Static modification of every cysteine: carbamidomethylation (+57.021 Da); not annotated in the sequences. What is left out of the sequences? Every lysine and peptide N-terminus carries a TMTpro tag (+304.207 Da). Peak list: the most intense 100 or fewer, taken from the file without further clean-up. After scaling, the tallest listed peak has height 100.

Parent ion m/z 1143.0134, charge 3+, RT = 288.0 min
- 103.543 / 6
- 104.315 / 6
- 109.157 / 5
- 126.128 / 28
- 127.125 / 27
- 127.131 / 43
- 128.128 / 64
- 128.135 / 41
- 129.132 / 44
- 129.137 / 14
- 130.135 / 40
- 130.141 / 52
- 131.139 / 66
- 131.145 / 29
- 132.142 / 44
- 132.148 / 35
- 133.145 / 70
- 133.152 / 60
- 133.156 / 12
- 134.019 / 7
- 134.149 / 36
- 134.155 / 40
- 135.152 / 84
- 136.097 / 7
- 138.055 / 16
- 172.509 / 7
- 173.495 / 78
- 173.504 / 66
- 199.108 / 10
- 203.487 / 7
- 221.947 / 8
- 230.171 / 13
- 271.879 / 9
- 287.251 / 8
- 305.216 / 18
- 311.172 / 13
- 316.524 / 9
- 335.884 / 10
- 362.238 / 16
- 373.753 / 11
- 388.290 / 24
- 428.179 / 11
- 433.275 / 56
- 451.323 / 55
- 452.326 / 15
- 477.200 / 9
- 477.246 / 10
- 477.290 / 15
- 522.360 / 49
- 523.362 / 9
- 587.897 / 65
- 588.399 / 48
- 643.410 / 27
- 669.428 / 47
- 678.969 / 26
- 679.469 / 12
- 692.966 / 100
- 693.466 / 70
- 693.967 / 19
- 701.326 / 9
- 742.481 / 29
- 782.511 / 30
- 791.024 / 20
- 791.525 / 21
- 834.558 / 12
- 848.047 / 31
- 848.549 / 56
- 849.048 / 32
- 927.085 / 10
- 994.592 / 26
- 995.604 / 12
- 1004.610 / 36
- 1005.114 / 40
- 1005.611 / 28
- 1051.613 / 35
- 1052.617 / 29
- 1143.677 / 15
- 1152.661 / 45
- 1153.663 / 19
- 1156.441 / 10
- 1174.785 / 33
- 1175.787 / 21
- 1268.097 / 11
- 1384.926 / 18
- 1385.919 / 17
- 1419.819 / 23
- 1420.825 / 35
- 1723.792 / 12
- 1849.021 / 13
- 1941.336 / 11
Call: GAPLVKPLPVNPTDPAVTGPDIFAK
Posterior probability: 99%
Calculated monoisotopic mass: 3426.0108 Da | Mass error: +2.2 ppm | Intensity explained: 82% | From protein: Tyrosine-protein phosphatase non-receptor type 23 (Ptpn23, Q6PB44) | Neutral mass: 3426.018 Da
What each peak is: 126.128 [reporter], 127.125 [reporter], 127.131 [reporter], 128.128 [reporter], 128.135 [reporter], 129.132 [reporter], 129.137 [reporter], 130.135 [reporter], 130.141 [reporter], 131.139 [reporter], 131.145 [reporter], 132.142 [reporter], 132.148 [reporter], 133.145 [reporter], 133.152 [reporter], 133.156 [reporter], 134.149 [reporter], 134.155 [reporter], 135.152 [reporter], 199.108 [internal PT], 305.216 [whole tag], 311.172 [internal PVN], 362.238 [b1], 428.179 [internal NPTD], 433.275 [b2], 451.323 [y1], 452.326 [y1 isotope], 522.360 [y2], 523.362 [y2 isotope], 587.897 [b6(2+)], 588.399 [b6(2+) isotope], 643.410 [b4], 669.428 [y3], 692.966 [b8(2+)], 693.466 [b8(2+) isotope], 693.967 [b8(2+) 2nd isotope], 742.481 [b5], 782.511 [y4], 791.024 [b10(2+)], 791.525 [b10(2+) isotope], 848.047 [b11(2+)], 848.549 [b11(2+) isotope], 849.048 [b11(2+) 2nd isotope], 994.592 [y6], 995.604 [y6 isotope], 1004.610 [b14(2+)], 1005.114 [b14(2+) isotope], 1005.611 [b14(2+) 2nd isotope], 1051.613 [y7], 1052.617 [y7 isotope], 1152.661 [y8], 1153.663 [y8 isotope], 1174.785 [b6], 1175.787 [b6 isotope], 1384.926 [b8], 1385.919 [b8 isotope], 1419.819 [y11], 1420.825 [y11 isotope]

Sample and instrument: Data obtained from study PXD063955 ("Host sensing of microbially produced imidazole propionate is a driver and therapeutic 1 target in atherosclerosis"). Sample source (organism): Mus musculus. The sample was digested using trypsin. The fragmentation method was HCD, and the measurements were made on Orbitrap Fusion.